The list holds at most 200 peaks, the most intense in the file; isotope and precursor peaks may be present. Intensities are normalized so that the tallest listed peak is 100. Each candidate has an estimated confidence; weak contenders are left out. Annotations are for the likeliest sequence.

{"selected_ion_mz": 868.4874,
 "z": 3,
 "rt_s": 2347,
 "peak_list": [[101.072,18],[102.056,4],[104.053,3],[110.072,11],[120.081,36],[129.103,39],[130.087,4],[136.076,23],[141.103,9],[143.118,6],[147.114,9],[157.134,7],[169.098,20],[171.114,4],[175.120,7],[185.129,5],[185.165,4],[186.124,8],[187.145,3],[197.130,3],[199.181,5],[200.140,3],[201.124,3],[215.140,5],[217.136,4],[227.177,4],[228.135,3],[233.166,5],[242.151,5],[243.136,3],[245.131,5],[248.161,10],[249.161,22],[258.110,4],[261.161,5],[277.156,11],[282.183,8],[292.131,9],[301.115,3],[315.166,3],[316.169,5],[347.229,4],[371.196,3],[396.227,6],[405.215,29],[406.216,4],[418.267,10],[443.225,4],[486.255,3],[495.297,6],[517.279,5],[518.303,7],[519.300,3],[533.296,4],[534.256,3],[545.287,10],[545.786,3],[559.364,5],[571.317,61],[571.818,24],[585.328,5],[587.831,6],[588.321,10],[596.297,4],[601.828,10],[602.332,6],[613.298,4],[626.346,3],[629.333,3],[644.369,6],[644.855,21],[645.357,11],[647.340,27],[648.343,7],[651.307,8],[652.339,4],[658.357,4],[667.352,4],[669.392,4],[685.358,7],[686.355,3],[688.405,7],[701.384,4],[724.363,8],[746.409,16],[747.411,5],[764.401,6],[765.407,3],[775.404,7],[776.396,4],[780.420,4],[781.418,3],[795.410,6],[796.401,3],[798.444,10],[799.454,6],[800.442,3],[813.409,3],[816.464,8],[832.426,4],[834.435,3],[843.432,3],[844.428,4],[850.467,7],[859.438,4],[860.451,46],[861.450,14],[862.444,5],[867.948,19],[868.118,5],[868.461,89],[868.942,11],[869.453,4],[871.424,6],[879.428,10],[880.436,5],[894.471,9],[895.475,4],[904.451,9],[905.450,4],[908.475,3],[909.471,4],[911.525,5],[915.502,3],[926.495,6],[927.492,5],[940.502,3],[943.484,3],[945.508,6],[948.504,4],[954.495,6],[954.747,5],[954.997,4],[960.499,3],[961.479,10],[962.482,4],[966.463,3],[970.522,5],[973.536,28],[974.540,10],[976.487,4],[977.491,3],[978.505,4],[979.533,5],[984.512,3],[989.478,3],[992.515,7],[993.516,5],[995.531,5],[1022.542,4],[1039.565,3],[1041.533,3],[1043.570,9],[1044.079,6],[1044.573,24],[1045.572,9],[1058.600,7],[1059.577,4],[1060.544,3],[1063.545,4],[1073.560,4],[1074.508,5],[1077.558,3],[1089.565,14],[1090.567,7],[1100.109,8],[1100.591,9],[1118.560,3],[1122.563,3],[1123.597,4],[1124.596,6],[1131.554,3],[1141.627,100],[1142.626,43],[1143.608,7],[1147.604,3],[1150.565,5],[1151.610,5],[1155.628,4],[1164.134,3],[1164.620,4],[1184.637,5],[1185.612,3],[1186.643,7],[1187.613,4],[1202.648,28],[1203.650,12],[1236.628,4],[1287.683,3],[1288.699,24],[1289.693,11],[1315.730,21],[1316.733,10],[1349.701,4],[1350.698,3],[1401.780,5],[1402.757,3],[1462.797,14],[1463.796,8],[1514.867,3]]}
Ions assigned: 147.114 y1 | 248.161 y2 | 347.229 y3 | 418.267 y4 | 533.296 y5 | 746.409 y7 | 860.451 y8 | 973.536 y9 | 1044.573 y10 | 1141.627 y11 | 571.317 y11^2 | 1288.699 y12 | 644.855 y12^2 | 1401.780 y13 | 1514.867 y14 | 1043.570 y19^2 | 1100.109 y20^2 | 1164.134 y21^2 | 277.156 b2 | 405.215 b3 | 518.303 b4 | 647.340 b5 | 775.404 b6 | 904.451 b7 | 1089.565 b9 | 545.287 b9^2 | 1202.648 b10 | 601.828 b10^2 | 1315.730 b11 | 1462.797 b12 | 129.103 y1-H2O | 130.087 y1-NH3 | 201.124 y4-NH3^2 | 315.166 y6-H2O^2 | 843.432 y8-NH3 | 1124.596 y11-NH3 | 1155.628 y21-NH3^2 | 629.333 b5-H2O | 1184.637 b10-H2O | 1185.612 b10-NH3 | 249.161 a2 | 747.411 a6 | 141.103 internal-PA-CO | 143.118 internal-AV-CO | 157.134 internal-AI-CO | 169.098 internal-PA | 171.114 internal-AV | 185.129 internal-AI | 186.124 internal-GK | 199.181 internal-LL-CO | 200.140 internal-IN-CO | 215.140 internal-LE-CO | 217.136 internal-FP-CO | 227.177 internal-LL | 228.135 internal-IN | 233.166 internal-LF-CO | 242.151 internal-QL | 243.136 internal-LE | 245.131 internal-FP | 258.110 internal-EQ | 261.161 internal-LF | 282.183 internal-PAI | 292.131 internal-YQ | 301.115 internal-NDA | 316.169 internal-FPA | 371.196 internal-QLE | 396.227 internal-PAIN | 443.225 internal-QEGK | 495.297 internal-PAINV | 534.256 internal-YQLE | 101.072 immonium Q | 102.056 immonium E | 120.081 immonium F | 136.076 immonium Y | 406.216 b3 isotope | 545.786 b9^2 isotope | 571.818 y11^2 isotope | 602.332 b10^2 isotope | 645.357 y12^2 isotope | 648.343 b5 isotope | 861.450 y8 isotope | 905.450 b7 isotope | 974.540 y9 isotope | 1044.079 y19^2 isotope | 1045.572 y10 isotope | 1090.567 b9 isotope | 1142.626 y11 isotope | 1203.650 b10 isotope | 1289.693 y12 isotope | 1316.733 b11 isotope | 1463.796 b12 isotope
Proposed sequence: LYQLEQEGKLLFPAINVNDAVTK (confidence 0.90)
Modified residues: none
Elemental formula: C119H191N29O36
Monoisotopic mass: 2602.4007 Da
Explained intensity: 64%
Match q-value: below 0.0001
Organism: Nitratidesulfovibrio vulgaris
Neutral mass: 2602.440 Da
Order not fixed by the main ion series: L1-Y2, G8-K9, V17-N18

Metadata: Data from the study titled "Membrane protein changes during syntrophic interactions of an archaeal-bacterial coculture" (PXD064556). Species listed for the study: Nitratidesulfovibrio vulgaris str. Hildenborough and Methanococcus maripaludis S2. The sample: material: whole cells; medium: CCMA medium, anaerobic, 37 °C; time: stationary phase. Proteins were proteolysed with trypsin. Mass spectrometer: Orbitrap Exploris 480. Fragmentation method: HCD.